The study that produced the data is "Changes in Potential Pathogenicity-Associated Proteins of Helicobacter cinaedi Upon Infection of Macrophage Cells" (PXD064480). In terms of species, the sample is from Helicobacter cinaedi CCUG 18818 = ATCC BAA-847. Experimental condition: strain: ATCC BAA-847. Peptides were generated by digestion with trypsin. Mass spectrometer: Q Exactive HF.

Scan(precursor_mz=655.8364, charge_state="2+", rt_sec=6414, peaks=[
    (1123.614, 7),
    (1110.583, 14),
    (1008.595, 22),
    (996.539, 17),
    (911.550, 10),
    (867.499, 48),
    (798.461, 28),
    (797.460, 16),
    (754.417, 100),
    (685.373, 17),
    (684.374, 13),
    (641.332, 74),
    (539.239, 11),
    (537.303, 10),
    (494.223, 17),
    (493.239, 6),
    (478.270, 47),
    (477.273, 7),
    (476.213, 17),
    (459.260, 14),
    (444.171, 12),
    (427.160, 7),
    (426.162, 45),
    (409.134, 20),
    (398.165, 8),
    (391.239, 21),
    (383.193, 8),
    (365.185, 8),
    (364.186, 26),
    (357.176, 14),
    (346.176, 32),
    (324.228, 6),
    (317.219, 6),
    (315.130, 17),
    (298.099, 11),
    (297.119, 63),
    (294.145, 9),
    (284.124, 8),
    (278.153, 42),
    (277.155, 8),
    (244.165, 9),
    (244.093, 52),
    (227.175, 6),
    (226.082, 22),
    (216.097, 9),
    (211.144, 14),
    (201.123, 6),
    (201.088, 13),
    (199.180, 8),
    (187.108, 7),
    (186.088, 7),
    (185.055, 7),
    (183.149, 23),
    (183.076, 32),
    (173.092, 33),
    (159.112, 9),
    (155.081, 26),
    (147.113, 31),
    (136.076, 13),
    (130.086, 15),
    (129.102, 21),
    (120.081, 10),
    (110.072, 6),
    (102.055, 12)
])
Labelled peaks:
y1: 147.11
y2: 278.15
y3: 391.24
y4: 478.27
y5: 641.33
y6: 754.42
y7: 867.50
y8: 996.54
y9: 1110.58
b2: 201.09
b3: 315.13
b4: 444.17
y1-H2O: 129.10
y1-NH3: 130.09
b2-H2O: 183.08
b3-H2O: 297.12
b3-NH3: 298.10
b4-H2O: 426.16
b5-H2O: 539.24
a1: 102.06
a2: 173.09
internal-AN: 186.09
internal-II-CO: 199.18
internal-SL: 201.12
internal-NE-CO: 216.10
internal-NE-H2O: 226.08
internal-II: 227.18
internal-NE: 244.09
internal-IY: 277.16
internal-IYS-H2O: 346.18
internal-NEI: 357.18
internal-IYS: 364.19
internal-IIYS: 477.27
imm. Y: 136.08
Leading candidate: EANEIIYSLMK [99%]
PTMs: none; Share of listed intensity explained: 71%; Backbone bonds with an ion: 9 of 10; Precursor neutral mass: 1309.658 Da
Probable co-eluting peptide: VSDPILFGYAVK [z=2] - b2 187.11, y3 317.22, y5 537.30, y6 684.37, y7 797.46